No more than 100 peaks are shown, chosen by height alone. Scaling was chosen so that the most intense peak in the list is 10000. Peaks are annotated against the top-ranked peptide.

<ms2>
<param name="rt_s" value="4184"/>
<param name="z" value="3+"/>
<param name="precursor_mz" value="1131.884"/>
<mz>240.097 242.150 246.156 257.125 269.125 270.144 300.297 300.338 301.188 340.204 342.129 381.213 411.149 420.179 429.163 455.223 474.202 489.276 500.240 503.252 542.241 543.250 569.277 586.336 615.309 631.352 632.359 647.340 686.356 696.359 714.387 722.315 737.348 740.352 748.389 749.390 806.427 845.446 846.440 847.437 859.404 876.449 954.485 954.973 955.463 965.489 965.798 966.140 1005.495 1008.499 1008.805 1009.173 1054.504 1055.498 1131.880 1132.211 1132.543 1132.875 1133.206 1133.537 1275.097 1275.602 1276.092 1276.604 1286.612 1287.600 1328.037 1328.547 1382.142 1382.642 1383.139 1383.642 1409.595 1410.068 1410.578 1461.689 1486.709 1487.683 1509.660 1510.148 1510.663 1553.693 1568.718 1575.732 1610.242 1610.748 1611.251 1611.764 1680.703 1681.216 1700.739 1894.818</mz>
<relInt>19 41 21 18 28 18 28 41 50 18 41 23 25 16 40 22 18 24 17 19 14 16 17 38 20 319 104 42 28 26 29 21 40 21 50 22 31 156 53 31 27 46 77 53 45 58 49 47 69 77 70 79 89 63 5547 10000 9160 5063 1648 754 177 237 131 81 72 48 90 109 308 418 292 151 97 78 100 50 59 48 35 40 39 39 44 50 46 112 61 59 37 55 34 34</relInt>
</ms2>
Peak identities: y2+ (246.156) | y6+ (631.352) | y8+ (845.446) | y12++ (696.359) | y17++ (954.485) | y19++ (1054.504) | b2+ (242.150) | b4+ (500.240) | b10+ (1286.612) | b12+ (1486.709) | b21++ (1275.097) | b23++ (1382.142) | b28++ (1610.242) | y13-NH3+ (1461.689) | precursor+++ (1131.880) | internal QREE (543.250) | y6+ isotope (632.359) | precursor+++ isotope (1132.211) | precursor+++ 2nd isotope (1132.543) | precursor+++ 3rd isotope (1132.875) | b21++ isotope (1275.602) | b23++ isotope (1382.642) | b23++ 2nd isotope (1383.139) | b23++ 3rd isotope (1383.642) | b28++ isotope (1610.748) | b28++ 2nd isotope (1611.251) | b28++ 3rd isotope (1611.764)
Proposed peptides: {"LQEEMLQREEAESTLQSFRQDVDNASLAR": "fairly confident, 90%"}
Chemical formula: C140H229N43O53S | Intensity explained: 86% | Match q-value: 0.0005

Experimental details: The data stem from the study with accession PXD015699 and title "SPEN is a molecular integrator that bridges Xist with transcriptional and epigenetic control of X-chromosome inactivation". In terms of species, the sample is from Mus musculus. Sample conditions: material: nuclear extract; extract: GFP-trap immunoprecipitate. Digestion was done with trypsin. Fragment spectra were generated by HCD and measured on Q Exactive HF-X.